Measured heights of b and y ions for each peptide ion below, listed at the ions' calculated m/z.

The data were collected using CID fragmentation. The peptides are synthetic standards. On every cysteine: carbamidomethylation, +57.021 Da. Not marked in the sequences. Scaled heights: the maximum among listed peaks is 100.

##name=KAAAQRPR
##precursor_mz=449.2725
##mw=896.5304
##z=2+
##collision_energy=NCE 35
      m/z    Height       ion
-----------------------------
  175.119        34        y1
  200.139         3        b2
  271.176         3        b3
  272.172        55        y2
  314.188         3     y5 2+
  342.214         3        b4
  349.706         7     y6 2+
  385.225        28     y7 2+
  428.273        62        y3
  470.272        14        b5
  556.331        10        y4
  626.373       100        b6
  627.369        52        y5
  723.426        21        b7
  769.443        14        y7
$$$$

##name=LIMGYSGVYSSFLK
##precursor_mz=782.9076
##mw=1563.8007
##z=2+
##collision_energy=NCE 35
      m/z    Height       ion
-----------------------------
  227.175         3        b2
  260.197         3        y2
  358.216         3        b3
  407.265         7        y3
  415.237         3        b4
  494.297        21        y4
  575.793         3    y10 2+
  578.301        11        b5
  581.329        15        y5
  604.303         2    y11 2+
  665.333        20        b6
  669.824       100    y12 2+
  722.354        24        b7
  726.366         5    y13 2+
  744.393        35        y6
  821.423         9        b8
  843.461        10        y7
  900.483        66        y8
  984.486         8        b9
  987.515        49        y9
 1071.518        11       b10
 1150.578        14       y10
 1158.550         5       b11
 1207.599        35       y11
 1305.618         8       b12
 1338.640        38       y12
 1418.702         8       b13
$$$$

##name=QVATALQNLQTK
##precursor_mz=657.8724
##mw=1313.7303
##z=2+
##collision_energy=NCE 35
      m/z    Height       ion
-----------------------------
  228.134        15        b2
  248.160        23        y2
  299.171        15        b3
  376.219        31        y3
  400.219         8        b4
  471.256        15        b5
  489.303        23        y4
  508.790        31     y9 2+
  544.309        23    y10 2+
  584.340        15        b6
  603.346        69        y5
  712.399        15        b7
  731.405       100        y6
  826.442         8        b8
  844.489        92        y7
  915.526        62        y8
  939.526        15        b9
 1016.573        38        y9
 1067.584        15       b10
 1087.611        69       y10
$$$$

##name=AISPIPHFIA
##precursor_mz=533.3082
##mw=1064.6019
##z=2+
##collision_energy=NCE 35
      m/z    Height       ion
-----------------------------
  185.128        12        b2
  272.160        16        b3
  349.205         1     y6 2+
  358.708         4     b7 2+
  397.732        12     y7 2+
  432.242        13     b8 2+
  441.248       100     y8 2+
  482.297        10        b5
  487.266         2        y4
  488.784        25     b9 2+
  497.790         2     y9 2+
  584.319        19        y5
  697.403         2        y6
  794.456        34        y7
  863.477         2        b8
  881.488        45        y8
  976.561         1        b9
$$$$

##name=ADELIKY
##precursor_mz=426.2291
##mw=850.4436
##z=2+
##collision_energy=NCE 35
      m/z    Height       ion
-----------------------------
  182.081        78        y1
  187.071        30        b2
  310.176        63        y2
  316.114        20        b3
  333.197         3     y5 2+
  335.692        10     b6 2+
  390.711         2     y6 2+
  429.198         3        b4
  536.344        31        y4
  542.282       100        b5
  665.387        45        y5
  670.377        63        b6
  780.414         4        y6
$$$$

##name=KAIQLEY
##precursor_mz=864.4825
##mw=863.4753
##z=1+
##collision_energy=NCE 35
      m/z    Height       ion
-----------------------------
  311.124         8        y2
  313.223        16        b3
  424.208        34        y3
  441.282        11        b4
  552.266        15        y4
  554.366        48        b5
  665.350        45        y5
  683.409       100        b6
  736.388         2        y6
$$$$

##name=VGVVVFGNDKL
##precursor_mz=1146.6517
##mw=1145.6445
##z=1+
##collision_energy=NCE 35
      m/z    Height       ion
-----------------------------
  355.234         9        b4
  375.224         4        y3
  454.302        10        b5
  489.267         9        y4
  546.288        40        y5
  601.371        17        b6
  658.392        25        b7
  693.357        99        y6
  772.435        11        b8
  792.425        67        y7
  887.462        56        b9
  891.493        40        y8
  990.562        11        y9
 1015.557       100       b10
 1047.583         8       y10
$$$$

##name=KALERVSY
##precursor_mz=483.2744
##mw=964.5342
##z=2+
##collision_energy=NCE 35
      m/z    Height       ion
-----------------------------
  182.081         8        y1
  200.139         4        b2
  269.113         7        y2
  299.687         1     b5 2+
  313.223         2        b3
  327.166         2     y5 2+
  349.221         3     b6 2+
  383.708         3     y6 2+
  392.737        14     b7 2+
  442.266         2        b4
  524.283        12        y4
  598.367         3        b5
  653.325        21        y5
  697.436         5        b6
  766.409        63        y6
  784.468         3        b7
  837.446       100        y7
$$$$

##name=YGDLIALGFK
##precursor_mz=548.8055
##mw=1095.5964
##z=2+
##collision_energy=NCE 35
      m/z    Height       ion
-----------------------------
  221.092        13        b2
  294.181         4        y2
  336.119        46        b3
  351.203        30        y3
  381.250         2     y7 2+
  449.203        31        b4
  464.287        21        y4
  535.324       100        y5
  562.287        24        b5
  633.324        13        b6
  648.408        98        y6
  746.408        18        b7
  761.492        32        y7
  803.430         3        b8
  876.519        46        y8
  933.540        26        y9
  950.498         7        b9
$$$$

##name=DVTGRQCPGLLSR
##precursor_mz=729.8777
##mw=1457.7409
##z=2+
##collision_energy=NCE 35
      m/z    Height       ion
-----------------------------
  262.151         3        y2
  316.150         2        b3
  375.235         4        y3
  488.319         2        y4
  529.273         7        b5
  542.764         3    b10 2+
  543.795         1     y9 2+
  545.341         2        y5
  572.306         3    y10 2+
  599.306         3    b11 2+
  622.830         4    y11 2+
  642.393        22        y6
  657.331         5        b6
  672.364       100    y12 2+
  802.424        10        y7
  817.362         8        b7
  914.415         2        b8
  930.483        12        y8
  971.436         3        b9
 1084.520         6       b10
 1197.604         5       b11
 1284.636         5       b12
$$$$